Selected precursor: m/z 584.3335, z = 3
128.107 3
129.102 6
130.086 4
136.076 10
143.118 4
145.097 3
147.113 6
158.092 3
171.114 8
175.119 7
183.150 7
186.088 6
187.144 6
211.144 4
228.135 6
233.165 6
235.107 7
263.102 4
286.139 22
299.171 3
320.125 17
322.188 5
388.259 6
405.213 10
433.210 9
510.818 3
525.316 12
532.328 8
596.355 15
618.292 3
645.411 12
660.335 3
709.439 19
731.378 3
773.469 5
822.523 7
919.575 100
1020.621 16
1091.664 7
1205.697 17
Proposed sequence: IGDFINATPLLAHLQK
Match confidence: 99%
Modified residues: none | Elemental formula: C81H131N21O22 | Matched intensity: 89% | Protein: Glycosyltransferase family 9 protein (HWQ14_04145, A0A7H8UAQ2) | Protein positions: 35-50 | Measured neutral mass: 1749.979 Da | Order taken from the database: I1-G2, L14-Q15
Ions assigned:
y1	147.113
y3	388.259
y4	525.316
y5	596.355
y6	709.439
y7	822.523
y8	919.575
y9	1020.621
y9 2+	510.818
y10	1091.664
y11	1205.697
b2	171.114
b3	286.139
b4	433.210
b6	660.335
b7	731.378
y1-H2O	129.102
y1-NH3	130.086
a2	143.118
a4	405.213
int NA-CO	158.092
int PL-CO	183.150
int NA	186.088
int PL	211.144
int IN	228.135
int DF-CO	235.107
int DF	263.102
int INA	299.171
int GDF	320.125
int LAH	322.188
int PLLAH	532.328
int PLLAHL	645.411

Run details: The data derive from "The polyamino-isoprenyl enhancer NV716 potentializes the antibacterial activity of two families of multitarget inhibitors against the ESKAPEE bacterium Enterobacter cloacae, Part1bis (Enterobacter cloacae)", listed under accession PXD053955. Sample from Enterobacter cloacae. Recorded for this sample: strain: ATCC 23355; material: cell lysate; extract: streptavidin enrichment of click-labelled proteins. Proteolysis was carried out with trypsin. Measured on Q Exactive Plus. Fragment m/z values are singly charged equivalents where a charge could be assigned, and as recorded otherwise.